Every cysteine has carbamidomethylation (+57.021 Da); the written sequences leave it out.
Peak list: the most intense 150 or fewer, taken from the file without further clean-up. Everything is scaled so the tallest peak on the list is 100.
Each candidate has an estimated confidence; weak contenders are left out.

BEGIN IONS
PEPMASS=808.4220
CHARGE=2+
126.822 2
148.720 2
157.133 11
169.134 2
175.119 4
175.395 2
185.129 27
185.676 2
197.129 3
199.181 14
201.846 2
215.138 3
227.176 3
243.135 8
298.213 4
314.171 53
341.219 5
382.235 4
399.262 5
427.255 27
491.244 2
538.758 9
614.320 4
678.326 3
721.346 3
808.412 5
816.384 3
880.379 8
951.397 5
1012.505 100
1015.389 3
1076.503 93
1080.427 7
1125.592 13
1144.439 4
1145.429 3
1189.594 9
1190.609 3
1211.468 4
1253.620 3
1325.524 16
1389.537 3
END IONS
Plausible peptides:
#1 ALEILPVSDEM(+15.99)VQR (confidence 99%)
Modified residues: oxidation on M11
Elemental formula: C69H118N18O24S
Calculated monoisotopic mass: 1614.8287 Da
Mass error: +0.5 ppm
Cleavages seen: 7 of 13
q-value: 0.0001
Order not fixed by the main ion series: A1-L2, P6-V7, S8-D9, E10-Q13
Peak identities: [(175.119, "y1"), (678.326, "y5"), (880.379, "y7"), (1076.503, "y9"), (538.758, "y9^2+"), (1189.594, "y10"), (185.129, "b2"), (314.171, "b3"), (427.255, "b4"), (816.384, "y7-CH4SO"), (1012.505, "y9-CH4SO"), (1125.592, "y10-CH4SO"), (157.133, "a2"), (399.262, "a4"), (169.134, "PV-CO internal"), (197.129, "PV internal"), (199.181, "IL-CO internal"), (215.138, "LE-CO internal"), (227.176, "IL internal"), (243.135, "LE internal")]

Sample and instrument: Species in the dataset: Spodoptera frugiperda and Trichoplusia ni. Recorded for this sample: strain: High Five; material: cells; extract: tryptic peptides, high pH reversed-phase prefractionated; method: MaxQuant Andromeda peak list, HCD FTMS. Proteins were proteolysed with trypsin. Charge deconvolution was applied to those fragments whose charge was readable.